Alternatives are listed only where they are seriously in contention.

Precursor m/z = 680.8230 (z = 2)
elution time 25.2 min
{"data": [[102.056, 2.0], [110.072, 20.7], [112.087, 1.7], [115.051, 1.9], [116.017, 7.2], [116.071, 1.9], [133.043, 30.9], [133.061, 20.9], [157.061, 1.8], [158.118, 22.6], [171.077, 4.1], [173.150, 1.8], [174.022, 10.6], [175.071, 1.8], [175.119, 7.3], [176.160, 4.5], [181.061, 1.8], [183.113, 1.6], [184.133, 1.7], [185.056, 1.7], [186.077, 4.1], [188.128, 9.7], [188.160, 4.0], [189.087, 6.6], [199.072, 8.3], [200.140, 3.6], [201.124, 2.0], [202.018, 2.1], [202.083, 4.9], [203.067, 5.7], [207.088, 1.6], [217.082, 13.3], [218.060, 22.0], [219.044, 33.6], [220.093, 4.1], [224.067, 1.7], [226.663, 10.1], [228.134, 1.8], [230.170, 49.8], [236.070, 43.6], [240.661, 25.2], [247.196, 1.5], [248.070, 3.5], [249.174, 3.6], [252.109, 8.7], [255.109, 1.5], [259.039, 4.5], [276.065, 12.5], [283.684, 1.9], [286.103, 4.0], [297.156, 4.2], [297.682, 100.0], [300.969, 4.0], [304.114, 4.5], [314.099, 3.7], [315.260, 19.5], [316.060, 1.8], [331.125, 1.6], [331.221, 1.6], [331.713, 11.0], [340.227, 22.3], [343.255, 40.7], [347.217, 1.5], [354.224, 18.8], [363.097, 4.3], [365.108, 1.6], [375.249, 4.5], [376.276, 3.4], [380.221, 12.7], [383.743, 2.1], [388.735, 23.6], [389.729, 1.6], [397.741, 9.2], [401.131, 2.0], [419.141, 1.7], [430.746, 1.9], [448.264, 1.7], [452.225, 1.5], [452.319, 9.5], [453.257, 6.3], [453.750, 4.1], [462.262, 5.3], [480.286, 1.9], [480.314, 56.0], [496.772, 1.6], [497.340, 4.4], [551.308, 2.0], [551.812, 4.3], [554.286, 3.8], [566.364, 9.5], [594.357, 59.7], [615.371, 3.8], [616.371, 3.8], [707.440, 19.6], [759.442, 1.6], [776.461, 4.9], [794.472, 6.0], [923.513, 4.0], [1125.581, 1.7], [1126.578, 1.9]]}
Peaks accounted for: 236.07 [y2+ +C(+57.02)G], 343.26 [b1+ +(+229.16)-I], 480.31 [b2+ +H], 594.36 [b3+ +N], 707.44 [b4+ +L], 794.47 [b5+ +S], 397.74 [b5++], 923.51 [b6+ +E], 462.26 [b6++], 1125.58 [b8+ +SD], 218.06 [y2-H2O+], 776.46 [b5-H2O+], 388.74 [b5-H2O++], 453.26 [b6-H2O++], 453.75 [b6-NH3++], 496.77 [b7-H2O++], 554.29 [b8-H2O++], 315.26 [a1+], 452.32 [a2+], 566.36 [a3+], 286.10 [internal SES-H2O], 304.11 [internal SES], 363.10 [internal SDC(+57.02)], 419.14 [internal SESD], 452.23 [internal HNLS], 102.06 [imm(E)], 110.07 [imm(H)], 133.04 [imm(C(cam))], 230.17 [tag ion], 1126.58 [b8+ isotope]
Putative IDs: {"(+229.16)-IHNLSESDC(+57.02)G": "99%"}
Modifications: a TMT 6/10/11-plex tag on the N-terminus and carbamidomethylation on C9
Elemental formula: C52[13C]4H90N15[15N]O21S
Monoisotopic mass: 1359.6292 Da
Intensity explained: 49%
Bond coverage: 7 of 9
Protein's organism: Mus musculus
Neutral mass: 1359.631 Da
Specificity: one end was not made by the enzyme

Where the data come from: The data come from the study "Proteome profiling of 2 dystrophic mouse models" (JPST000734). Origin (species): Mus musculus. Recorded for this sample: strain: C57BL/6 background; material: tibialis anterior muscle; health: mixed: healthy and Duchenne muscular dystrophy models; multiplexed genotypes: wild type, mdx, mdx52 (3 mice each); fraction: IEF fraction 41. The protease used was trypsin. Peptides were fragmented with HCD and the spectra were recorded on Q Exactive.